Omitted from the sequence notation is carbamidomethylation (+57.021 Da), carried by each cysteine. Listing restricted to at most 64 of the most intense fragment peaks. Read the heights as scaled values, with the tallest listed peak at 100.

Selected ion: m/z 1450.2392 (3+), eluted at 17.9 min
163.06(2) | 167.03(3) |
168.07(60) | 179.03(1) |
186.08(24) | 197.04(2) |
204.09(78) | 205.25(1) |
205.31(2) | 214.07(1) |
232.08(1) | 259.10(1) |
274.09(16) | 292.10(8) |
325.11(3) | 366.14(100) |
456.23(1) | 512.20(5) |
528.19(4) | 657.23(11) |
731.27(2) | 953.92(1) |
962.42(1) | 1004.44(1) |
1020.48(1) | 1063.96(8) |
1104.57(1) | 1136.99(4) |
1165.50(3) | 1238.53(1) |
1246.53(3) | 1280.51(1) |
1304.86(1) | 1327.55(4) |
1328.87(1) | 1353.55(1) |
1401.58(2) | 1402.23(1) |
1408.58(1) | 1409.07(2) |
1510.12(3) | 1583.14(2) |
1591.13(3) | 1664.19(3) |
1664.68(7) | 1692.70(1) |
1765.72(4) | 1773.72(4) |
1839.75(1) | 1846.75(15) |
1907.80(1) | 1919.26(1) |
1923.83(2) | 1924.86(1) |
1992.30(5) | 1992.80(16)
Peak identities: no assignments
Suggested sequence: unassigned

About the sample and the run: Proteins were proteolysed with trypsin. Fragmentation used: HCD.